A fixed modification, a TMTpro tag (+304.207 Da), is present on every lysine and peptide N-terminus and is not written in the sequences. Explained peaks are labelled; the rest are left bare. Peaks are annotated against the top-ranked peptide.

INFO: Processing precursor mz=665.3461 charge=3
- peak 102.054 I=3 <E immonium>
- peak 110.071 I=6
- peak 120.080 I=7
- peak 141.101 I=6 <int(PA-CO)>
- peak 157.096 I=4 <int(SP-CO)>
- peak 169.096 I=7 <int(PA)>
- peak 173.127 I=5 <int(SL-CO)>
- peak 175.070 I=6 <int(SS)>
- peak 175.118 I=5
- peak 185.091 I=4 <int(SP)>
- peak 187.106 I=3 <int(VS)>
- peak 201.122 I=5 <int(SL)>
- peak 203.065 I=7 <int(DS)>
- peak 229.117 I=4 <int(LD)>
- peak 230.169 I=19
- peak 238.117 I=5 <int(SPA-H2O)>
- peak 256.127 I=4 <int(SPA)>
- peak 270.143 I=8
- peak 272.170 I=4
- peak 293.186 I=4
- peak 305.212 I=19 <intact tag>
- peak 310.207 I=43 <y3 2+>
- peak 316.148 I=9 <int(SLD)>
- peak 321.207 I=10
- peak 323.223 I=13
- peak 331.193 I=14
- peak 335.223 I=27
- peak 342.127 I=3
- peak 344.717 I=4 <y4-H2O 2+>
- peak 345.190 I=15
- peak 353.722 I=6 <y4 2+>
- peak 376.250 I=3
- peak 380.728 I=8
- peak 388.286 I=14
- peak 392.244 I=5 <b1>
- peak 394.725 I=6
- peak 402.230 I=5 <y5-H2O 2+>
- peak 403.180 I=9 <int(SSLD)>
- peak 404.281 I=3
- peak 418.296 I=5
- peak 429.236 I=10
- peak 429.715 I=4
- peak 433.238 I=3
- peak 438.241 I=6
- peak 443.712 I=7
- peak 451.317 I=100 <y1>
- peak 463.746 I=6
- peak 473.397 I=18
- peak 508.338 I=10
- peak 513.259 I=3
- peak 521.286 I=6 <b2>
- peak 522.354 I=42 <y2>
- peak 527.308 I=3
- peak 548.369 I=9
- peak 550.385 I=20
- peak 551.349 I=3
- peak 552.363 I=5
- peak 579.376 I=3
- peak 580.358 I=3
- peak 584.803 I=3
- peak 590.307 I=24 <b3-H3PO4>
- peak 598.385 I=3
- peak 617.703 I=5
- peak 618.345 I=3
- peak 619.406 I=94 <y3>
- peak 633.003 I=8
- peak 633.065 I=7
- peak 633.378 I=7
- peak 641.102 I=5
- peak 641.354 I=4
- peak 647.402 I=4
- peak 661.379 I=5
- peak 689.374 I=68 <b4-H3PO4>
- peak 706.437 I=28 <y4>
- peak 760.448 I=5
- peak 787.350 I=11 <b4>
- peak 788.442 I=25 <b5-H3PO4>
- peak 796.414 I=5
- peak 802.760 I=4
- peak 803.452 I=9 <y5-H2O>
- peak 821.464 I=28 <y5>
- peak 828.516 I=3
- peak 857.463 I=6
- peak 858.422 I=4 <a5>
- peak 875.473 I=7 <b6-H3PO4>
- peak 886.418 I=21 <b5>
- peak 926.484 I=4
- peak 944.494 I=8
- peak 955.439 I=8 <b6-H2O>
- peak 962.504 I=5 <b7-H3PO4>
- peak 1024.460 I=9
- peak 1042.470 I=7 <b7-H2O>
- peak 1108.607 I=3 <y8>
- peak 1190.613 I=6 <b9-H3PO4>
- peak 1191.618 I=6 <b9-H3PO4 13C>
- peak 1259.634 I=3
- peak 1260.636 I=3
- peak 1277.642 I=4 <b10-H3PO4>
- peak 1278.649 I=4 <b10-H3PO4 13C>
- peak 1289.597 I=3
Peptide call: SES[+79.9663]VVSSLDSPAK
Match probability: 99%
Other contenders: -
Molecular formula: C70[13C]14H143N16[15N]4O32P | Mass error: -5.1 ppm | Intensity explained: 63% | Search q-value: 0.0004

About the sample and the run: The sample: fraction: 5. The digestion used trypsin. Acquired with HCD fragmentation.